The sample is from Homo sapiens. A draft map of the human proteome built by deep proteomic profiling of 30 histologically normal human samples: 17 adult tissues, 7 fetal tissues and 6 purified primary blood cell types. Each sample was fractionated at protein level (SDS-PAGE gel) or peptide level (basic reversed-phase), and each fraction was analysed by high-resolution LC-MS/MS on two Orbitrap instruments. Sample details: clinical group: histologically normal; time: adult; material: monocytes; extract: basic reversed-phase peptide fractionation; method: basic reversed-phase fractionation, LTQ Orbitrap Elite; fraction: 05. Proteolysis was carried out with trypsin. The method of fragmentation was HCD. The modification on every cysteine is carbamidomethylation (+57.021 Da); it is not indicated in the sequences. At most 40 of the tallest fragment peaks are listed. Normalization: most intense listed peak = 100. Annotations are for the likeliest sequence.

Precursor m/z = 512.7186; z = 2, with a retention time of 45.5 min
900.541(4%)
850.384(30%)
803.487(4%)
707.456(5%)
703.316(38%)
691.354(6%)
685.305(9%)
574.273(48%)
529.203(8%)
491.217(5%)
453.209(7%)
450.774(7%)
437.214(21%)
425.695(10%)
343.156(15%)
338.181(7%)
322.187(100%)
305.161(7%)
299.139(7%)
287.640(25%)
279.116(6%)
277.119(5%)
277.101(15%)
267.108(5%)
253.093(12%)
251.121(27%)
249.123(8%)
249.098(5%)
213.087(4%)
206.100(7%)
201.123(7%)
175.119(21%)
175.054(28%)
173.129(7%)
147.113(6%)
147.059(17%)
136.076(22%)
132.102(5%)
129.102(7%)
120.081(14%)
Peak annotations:
ion	m/z
imm. F	120.081
a1	147.059
b1	175.054
y1	175.119
int(EH-H2O)	249.098
int(FE-CO)	249.123
int(HD)	253.093
int(EH)	267.108
int(FE)	277.119
y4++	287.640
y2-NH3	305.161
y2	322.187
y5-H2O++	343.156
y6++	425.695
y3	437.214
int(FEHD)	529.203
y4	574.273
y5-H2O	685.305
y5	703.316
y6	850.384
Top candidate: (carb)-MFEHDFR (99%)
Precursor error: -0.6 ppm; Explained intensity: 72%; Protein match: Versican core protein (VCAN, P13611); Protein positions: 3232-3238; Taxon: Homo sapiens; Order not fixed by the main ion series: none